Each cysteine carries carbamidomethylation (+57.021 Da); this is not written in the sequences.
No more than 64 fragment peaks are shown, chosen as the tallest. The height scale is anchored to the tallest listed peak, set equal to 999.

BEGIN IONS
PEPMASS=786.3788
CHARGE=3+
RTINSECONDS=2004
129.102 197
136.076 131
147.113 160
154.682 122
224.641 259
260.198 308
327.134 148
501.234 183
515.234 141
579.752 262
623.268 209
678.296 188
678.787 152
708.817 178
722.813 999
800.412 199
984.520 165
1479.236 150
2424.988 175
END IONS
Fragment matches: 129.10 is y1-H2O, 136.08 is imm(Y), 147.11 is y1, 260.20 is y2, 327.13 is int. YY, 515.23 is b9^2+, 579.75 is b10^2+, 623.27 is b11^2+, 678.30 is b12-H2O^2+, 678.79 is b12-NH3^2+, 722.81 is b13^2+, 800.41 is y6
Peptide: LGEGPHWDHESQALYYVDIK
Probability correct: 0.90
Other possibilities: nothing close
Formula: C108H153N27O33 | Mass error: +0.9 ppm | Matched intensity: 71% | Bonds covered: 7 of 19 | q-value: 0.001 | From protein: Regucalcin (ANN_12428, A0ABQ8TIN7) | Position in protein: 376-395 | Protein's organism: Periplaneta americana | Observed mass: 2356.115 Da | Stretches of unproven order: L1-H9, Q12-A13, Y15-D18

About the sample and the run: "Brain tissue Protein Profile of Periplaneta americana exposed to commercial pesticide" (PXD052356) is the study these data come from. Organism(s): Periplaneta americana. Proteome of brain tissue from American cockroaches killed by exposure to a commercial pesticide (Laxman Rekha) was profiled to identify proteins expressed under pesticide stress. A single pooled brain lysate from treated insects was analysed. The sample: material: brain tissue; treatment: commercial pesticide (Laxman Rekha). The protease used was trypsin. Which instrument and fragmentation? Q Exactive and HCD.